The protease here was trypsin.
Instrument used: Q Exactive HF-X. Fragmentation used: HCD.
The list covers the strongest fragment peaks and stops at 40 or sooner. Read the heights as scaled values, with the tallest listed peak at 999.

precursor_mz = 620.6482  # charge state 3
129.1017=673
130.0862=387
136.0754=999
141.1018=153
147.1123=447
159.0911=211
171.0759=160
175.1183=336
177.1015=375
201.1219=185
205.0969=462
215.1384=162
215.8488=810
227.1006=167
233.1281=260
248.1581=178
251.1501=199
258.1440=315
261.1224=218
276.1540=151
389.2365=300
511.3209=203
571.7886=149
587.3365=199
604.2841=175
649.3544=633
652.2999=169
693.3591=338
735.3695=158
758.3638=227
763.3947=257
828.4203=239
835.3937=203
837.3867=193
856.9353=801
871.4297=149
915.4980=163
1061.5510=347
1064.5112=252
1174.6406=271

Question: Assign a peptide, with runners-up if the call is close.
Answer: FGGESAHLNALNPYLEK (confidence 99%)

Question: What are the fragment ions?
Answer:
y1-18	129.1017
y1-17	130.0862
imm(Y)	136.0754
y1	147.1123
a2	177.1015
b2	205.0969
internal PY-28	233.1281
internal HL	251.1501
y2-18	258.1440
internal PY	261.1224
y2	276.1540
y3	389.2365
y5	649.3544
y6	763.3947
y15(2+)	828.4203
y16(2+)	856.9353
y9	1061.5510
y10	1174.6406

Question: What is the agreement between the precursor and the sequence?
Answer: With a calculated m/z of 620.6477, the error comes to +0.8 ppm.

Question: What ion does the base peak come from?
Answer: The peak at m/z 136.0754 is assigned to imm(Y), which represents the immonium ion of tyrosine.

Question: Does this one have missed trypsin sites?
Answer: It has none.

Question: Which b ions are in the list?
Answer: b2.